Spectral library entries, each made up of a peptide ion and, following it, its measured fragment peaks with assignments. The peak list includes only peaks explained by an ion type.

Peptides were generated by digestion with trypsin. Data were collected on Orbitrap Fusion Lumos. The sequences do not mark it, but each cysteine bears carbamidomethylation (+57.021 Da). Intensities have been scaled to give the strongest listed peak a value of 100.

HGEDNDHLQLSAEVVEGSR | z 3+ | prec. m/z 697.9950
110.071	67	imm H
175.119	8	y1
195.087	8	b2
319.173	18	y3
366.176	27	internal DHL
439.157	6	b4
448.215	7	y4
547.283	12	y5
646.347	17	y6
668.224	47	b6
775.394	19	y7
777.290	54	a7
805.283	100	b7
846.430	27	y8
890.370	8	a8
918.369	42	b8
933.461	77	y9
977.959	12	y18^2
1018.429	12	a9
1028.417	7	b9-H2O
1046.429	72	b9
1046.548	52	y10
1156.586	12	y11-H2O
1159.511	18	b10
1174.604	40	y11
1228.527	13	b11-H2O
1287.689	6	y12
1299.569	10	b12-H2O
1446.620	15	b13
Confidence: 99%